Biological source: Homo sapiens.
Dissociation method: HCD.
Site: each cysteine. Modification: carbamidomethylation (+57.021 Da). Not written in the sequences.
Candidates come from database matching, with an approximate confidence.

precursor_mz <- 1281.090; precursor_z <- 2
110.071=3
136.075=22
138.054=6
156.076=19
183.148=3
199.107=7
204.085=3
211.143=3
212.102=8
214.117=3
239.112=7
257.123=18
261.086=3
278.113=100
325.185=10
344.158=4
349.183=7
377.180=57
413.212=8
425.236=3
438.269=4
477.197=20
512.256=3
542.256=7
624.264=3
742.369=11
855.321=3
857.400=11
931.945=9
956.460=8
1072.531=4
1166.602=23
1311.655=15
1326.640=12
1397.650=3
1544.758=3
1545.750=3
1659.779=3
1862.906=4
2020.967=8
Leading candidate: YNVYPTYDFACPIVDSIEGVTH at M+1
Confidence: highly likely, 90%
Modified residues: only the fixed ones
Cleavages seen: 14 of 21
Protein: Bifunctional glutamate/proline--tRNA ligase (EPRS1, P07814)
Location: 371-392
Observed mass: 2560.165 Da (M+1 peak)
Order not shown by the fragments: Y1-N2, Y4-Y7, P12-I13, S16-I17, G19-V20
Labelled peaks: 110.07 immonium H; 136.08 immonium Y; 156.08 y1; 183.15 int. PI-28; 199.11 int. PT; 211.14 int. PI; 214.12 int. NV; 239.11 y2-18; 257.12 y2; 261.09 b2-17; 278.11 b2; 349.18 a3; 377.18 b3; 413.21 y4; 425.24 int. PIVD; 477.20 int. PTYD; 542.26 y5; 624.26 int. PTYDF; 742.37 y7; 857.40 y8; 956.46 y9; 1166.60 y11; 1326.64 y12; 1397.65 y13; 1544.76 y14; 1545.75 y14 isotope; 1659.78 y15